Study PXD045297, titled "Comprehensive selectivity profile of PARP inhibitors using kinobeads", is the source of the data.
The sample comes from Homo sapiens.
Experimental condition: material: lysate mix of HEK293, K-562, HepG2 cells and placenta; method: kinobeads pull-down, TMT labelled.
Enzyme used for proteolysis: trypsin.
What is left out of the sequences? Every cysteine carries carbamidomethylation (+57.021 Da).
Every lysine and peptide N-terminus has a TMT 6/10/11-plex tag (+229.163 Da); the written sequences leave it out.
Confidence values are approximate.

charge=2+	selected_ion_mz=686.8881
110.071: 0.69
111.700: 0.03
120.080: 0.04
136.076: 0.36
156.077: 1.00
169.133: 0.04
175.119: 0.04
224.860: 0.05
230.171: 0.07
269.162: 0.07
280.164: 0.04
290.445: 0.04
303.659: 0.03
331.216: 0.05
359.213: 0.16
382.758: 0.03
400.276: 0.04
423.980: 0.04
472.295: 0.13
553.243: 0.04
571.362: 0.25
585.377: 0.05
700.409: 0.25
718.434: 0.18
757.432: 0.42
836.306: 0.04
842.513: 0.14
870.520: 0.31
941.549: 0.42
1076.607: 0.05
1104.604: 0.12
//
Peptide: EILDGLAYIH [secure, 99%]
Formula: C61[13C]4H102N13[15N]O18 | Theoretical neutral mass: 1371.7601 Da | Explained intensity: 81% | Bond coverage: 9 of 9 | From protein: eIF-2-alpha kinase GCN2 (EIF2AK4, Q9P2K8) | Residues: 831-840 | Stretches of unproven order: none
Identified fragments:
- 110.071: imm(H)
- 136.076: imm(Y)
- 156.077: y(1)
- 230.171: intact tag
- 269.162: y(2)
- 331.216: a(1)
- 359.213: b(1)
- 472.295: b(2)
- 585.377: b(3)
- 700.409: b(4)
- 757.432: b(5)
- 842.513: a(6)
- 870.520: b(6)
- 941.549: b(7)
- 1104.604: b(8)